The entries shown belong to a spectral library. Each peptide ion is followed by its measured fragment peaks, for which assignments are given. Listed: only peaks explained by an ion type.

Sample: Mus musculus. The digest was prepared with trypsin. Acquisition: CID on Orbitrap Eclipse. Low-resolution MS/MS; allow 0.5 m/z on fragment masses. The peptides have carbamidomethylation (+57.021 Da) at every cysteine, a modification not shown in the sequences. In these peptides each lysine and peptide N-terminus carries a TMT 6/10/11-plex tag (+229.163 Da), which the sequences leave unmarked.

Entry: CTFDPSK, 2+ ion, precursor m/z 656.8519
<pre>
376.3 Th, 9 (y_1)
560.3 Th, 97 (y_3)
561.2 Th, 6 (y_3 iso1)
638.3 Th, 6 (b_3)
648.0 Th, 27 (prec-H2O++)
675.4 Th, 4 (y_4)
753.3 Th, 100 (b_4)
923.4 Th, 5 (y_6)
</pre>
Assignment confidence: 95%

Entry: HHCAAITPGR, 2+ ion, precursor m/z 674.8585
<pre>
329.2 Th, 14 (y_3)
339.2 Th, 11 (a_1)
367.2 Th, 29 (b_1)
430.2 Th, 13 (y_4)
504.3 Th, 17 (b_2)
614.4 Th, 10 (y_6)
666.0 Th, 100 (prec-H2O++)
685.4 Th, 13 (y_7)
735.3 Th, 9 (b_4)
806.4 Th, 13 (b_5)
845.4 Th, 41 (y_8)
919.5 Th, 29 (b_6)
982.4 Th, 93 (y_9)
1020.4 Th, 14 (b_7)
</pre>
Assignment confidence: 99%

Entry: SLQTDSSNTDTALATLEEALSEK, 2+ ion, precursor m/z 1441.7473
<pre>
592.4 Th, 29 (y_3)
705.4 Th, 20 (y_4)
774.4 Th, 100 (b_5)
775.4 Th, 37 (b_5 iso1)
776.4 Th, 33 (y_5)
905.4 Th, 24 (y_6)
1034.6 Th, 34 (y_7)
1035.7 Th, 23 (y_7 iso1)
1062.5 Th, 20 (b_8)
1147.4 Th, 29 (y_8)
1148.5 Th, 22 (y_8 iso1)
1248.6 Th, 44 (y_9)
1278.5 Th, 85 (b_10)
1279.6 Th, 78 (b_10 iso1)
1319.6 Th, 49 (y_10)
1379.5 Th, 18 (b_11)
1503.9 Th, 15 (y_12)
1504.9 Th, 17 (y_12 iso1)
1563.6 Th, 30 (b_13)
1604.7 Th, 49 (y_13)
1634.7 Th, 26 (b_14)
1831.8 Th, 16 (b_16-NH3)
</pre>
Assignment confidence: 99%

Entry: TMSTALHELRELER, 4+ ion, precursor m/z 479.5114
<pre>
361.3 Th, 25 (y_8+++ or b_5++)
399.0 Th, 16 (y_9+++ or y_3-H2O)
408.4 Th, 32 (y_6++)
422.7 Th, 12 (y_10+++)
444.1 Th, 22 (b_2-H2O)
472.7 Th, 15 (y_7++)
531.2 Th, 5 (b_3-H2O)
541.3 Th, 100 (y_8++)
549.3 Th, 10 (b_3)
550.9 Th, 21 (b_8++)
597.9 Th, 53 (y_9++)
633.4 Th, 37 (y_10++)
650.2 Th, 10 (b_4)
684.0 Th, 8 (y_11++)
721.3 Th, 18 (b_5)
834.3 Th, 12 (b_6)
</pre>
Assignment confidence: 99%